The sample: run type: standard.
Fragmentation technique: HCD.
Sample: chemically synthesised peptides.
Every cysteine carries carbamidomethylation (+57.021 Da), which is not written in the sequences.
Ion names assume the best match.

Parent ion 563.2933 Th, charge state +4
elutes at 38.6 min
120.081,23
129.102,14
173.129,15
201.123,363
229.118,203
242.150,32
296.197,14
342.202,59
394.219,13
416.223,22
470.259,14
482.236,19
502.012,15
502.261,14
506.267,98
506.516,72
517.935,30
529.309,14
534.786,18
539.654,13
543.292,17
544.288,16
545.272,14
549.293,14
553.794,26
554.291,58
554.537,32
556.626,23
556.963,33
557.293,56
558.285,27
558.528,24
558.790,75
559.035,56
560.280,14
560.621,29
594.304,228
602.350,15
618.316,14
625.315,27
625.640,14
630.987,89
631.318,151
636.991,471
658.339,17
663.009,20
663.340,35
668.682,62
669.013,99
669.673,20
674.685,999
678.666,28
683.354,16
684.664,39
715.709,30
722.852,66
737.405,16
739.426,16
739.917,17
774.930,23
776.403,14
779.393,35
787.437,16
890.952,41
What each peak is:
602.35  y5
787.44  y7 +GQ
394.22  y7^2
776.40  y13^2
517.94  y13^3
560.62  y14^3 +Q
890.95  y15^2 +T
594.30  y15^3
636.99  y16^3 +Q
674.69  y17^3 +L
506.27  y17^4
229.12  b2 +DL
342.20  b3 +L
470.26  b4 +Q
558.79  b9^2
669.67  b17^3
129.10  y1-18
201.12  a2
559.04  p-17^4
242.15  internal LQ
120.08  immonium F
506.52  y17^4 M+1
Leading candidate: DLLQTQFRNFAEGQETKPK, confident, 99%
Monoisotopic mass: 2249.1440 Da | Intensity explained: 69% | Bonds covered: 9 of 18 | Measured neutral mass: 2249.144 Da